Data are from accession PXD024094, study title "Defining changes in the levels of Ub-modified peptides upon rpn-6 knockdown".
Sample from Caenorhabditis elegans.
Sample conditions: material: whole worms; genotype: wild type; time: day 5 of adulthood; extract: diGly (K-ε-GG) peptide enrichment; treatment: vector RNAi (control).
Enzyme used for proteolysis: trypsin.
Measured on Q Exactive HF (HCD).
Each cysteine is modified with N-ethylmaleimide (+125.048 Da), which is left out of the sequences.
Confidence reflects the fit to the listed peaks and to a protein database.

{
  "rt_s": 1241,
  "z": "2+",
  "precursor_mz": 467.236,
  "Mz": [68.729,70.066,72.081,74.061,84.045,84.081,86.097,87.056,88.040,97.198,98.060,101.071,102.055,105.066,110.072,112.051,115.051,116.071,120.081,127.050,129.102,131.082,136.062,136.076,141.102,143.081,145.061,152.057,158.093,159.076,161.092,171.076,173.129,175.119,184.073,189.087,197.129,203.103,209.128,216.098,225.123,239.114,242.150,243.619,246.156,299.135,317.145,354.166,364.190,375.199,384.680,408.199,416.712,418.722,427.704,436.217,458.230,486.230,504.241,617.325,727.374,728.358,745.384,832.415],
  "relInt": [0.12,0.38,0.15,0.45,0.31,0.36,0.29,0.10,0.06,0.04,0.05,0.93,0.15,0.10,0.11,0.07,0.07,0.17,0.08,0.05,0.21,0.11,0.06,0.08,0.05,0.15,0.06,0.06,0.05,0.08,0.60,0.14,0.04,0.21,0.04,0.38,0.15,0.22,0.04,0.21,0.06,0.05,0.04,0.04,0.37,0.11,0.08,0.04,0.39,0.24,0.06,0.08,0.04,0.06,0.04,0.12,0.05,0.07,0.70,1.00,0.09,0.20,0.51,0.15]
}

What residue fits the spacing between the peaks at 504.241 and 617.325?
Gap of 113.084 observed, consistent with residue mass 113.084 for leucine or isoleucine (L/I).

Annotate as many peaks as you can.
[(175.119, "y(1) +R"), (246.156, "y(2) +A"), (375.199, "y(3) +E"), (504.241, "y(4) +E"), (617.325, "y(5) +L"), (745.384, "y(6) +Q"), (832.415, "y(7) +S"), (416.712, "y(7)²⁺"), (189.087, "b(2) +TS"), (317.145, "b(3) +Q"), (158.093, "y(1)-NH3"), (486.230, "y(4)-H2O"), (243.619, "y(4)-H2O²⁺"), (727.374, "y(6)-H2O"), (728.358, "y(6)-NH3"), (364.190, "y(6)-H2O²⁺"), (408.199, "y(7)-NH3²⁺"), (171.076, "b(2)-H2O"), (299.135, "b(3)-H2O"), (74.061, "a(1)"), (161.092, "a(2)"), (458.230, "precursor-H2O²⁺"), (216.098, "int. SQ"), (242.150, "int. QL"), (84.045, "imm(E-H2O)"), (86.097, "imm(L/I)"), (101.071, "imm(Q)"), (102.055, "imm(E)")]

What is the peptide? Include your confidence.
{"TSQLEEAR": "99%"}